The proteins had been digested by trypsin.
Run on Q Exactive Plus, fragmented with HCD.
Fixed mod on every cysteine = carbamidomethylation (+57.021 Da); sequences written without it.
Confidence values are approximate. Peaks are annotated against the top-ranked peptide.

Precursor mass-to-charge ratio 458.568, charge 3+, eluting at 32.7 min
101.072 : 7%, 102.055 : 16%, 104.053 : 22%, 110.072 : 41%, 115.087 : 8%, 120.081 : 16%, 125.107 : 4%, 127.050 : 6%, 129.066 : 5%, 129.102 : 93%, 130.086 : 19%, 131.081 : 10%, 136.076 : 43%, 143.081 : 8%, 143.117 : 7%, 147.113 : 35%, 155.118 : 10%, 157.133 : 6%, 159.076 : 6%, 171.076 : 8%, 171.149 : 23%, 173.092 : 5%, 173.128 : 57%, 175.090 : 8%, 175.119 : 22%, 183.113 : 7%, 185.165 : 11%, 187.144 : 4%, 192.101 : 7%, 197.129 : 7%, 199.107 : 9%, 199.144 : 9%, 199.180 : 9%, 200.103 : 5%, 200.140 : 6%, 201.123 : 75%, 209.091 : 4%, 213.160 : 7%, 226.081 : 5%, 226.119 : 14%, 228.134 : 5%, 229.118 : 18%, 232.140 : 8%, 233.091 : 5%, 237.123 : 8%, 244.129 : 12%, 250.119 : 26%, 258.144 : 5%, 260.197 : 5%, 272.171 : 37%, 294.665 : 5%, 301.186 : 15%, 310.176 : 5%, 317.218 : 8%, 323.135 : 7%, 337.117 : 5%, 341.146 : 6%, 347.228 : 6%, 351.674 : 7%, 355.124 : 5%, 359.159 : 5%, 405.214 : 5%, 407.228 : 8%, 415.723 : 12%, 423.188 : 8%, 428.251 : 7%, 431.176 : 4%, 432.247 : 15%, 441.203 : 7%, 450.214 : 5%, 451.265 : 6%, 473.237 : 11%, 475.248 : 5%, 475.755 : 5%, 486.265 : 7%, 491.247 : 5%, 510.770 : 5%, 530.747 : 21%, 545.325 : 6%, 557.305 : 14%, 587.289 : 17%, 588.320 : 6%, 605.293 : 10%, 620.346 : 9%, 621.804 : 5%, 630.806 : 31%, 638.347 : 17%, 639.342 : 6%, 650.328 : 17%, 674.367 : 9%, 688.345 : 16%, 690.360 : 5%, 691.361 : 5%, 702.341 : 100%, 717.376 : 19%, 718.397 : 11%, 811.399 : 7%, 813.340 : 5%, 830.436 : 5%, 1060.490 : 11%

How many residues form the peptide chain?
Peptide length = 12 residues.

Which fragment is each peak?
y6	702.341
b2	201.123
a2	173.128
y11++	630.806
y1	175.119
y9++	530.747
y10++	587.289
imm(E)	102.055
y7++	415.723
y9	1060.490
y8++	473.237
y5	605.293
y6++	351.674
b2-H2O	183.113
y7	830.436
internal DDK	359.159
y11-H2O++	621.804
y3	405.214
internal SIDD	431.176

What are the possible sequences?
{"LSIDDKPAETER": "99%"}